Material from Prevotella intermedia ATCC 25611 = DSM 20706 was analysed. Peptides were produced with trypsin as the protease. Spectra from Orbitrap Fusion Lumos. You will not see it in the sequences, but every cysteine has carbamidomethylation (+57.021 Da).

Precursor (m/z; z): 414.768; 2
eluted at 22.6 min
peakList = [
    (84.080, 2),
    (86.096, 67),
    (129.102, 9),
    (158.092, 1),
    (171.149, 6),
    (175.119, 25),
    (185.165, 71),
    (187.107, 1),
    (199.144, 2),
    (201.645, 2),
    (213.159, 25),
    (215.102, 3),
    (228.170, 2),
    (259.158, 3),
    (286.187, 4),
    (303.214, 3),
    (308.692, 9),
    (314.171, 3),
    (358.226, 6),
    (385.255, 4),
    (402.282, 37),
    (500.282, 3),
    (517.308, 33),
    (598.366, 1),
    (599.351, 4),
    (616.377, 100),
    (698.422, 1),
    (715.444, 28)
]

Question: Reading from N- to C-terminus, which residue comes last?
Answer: That is arginine (R).

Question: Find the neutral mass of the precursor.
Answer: Neutral mass = 2 × (m/z − 1.00728) = 827.521 Da.

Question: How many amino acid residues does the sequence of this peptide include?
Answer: Length: 7 residues.

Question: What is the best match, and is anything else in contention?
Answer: IVVDVKR (confidence 99%)

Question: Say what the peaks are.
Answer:
- 175.12: y1
- 303.21: y2
- 402.28: y3
- 517.31: y4
- 259.16: y4^2
- 616.38: y5
- 308.69: y5^2
- 715.44: y6
- 358.23: y6^2
- 213.16: b2
- 158.09: y1-NH3
- 286.19: y2-NH3
- 385.26: y3-NH3
- 500.28: y4-NH3
- 598.37: y5-H2O
- 599.35: y5-NH3
- 698.42: y6-NH3
- 185.17: a2
- 171.15: int. VV-CO
- 187.11: int. VD-CO
- 199.14: int. VV
- 215.10: int. VD
- 228.17: int. VK
- 314.17: int. VVD
- 84.08: imm K-NH3
- 86.10: imm L/I

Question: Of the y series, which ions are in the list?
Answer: y1, y2, y3, y4, y5 and y6.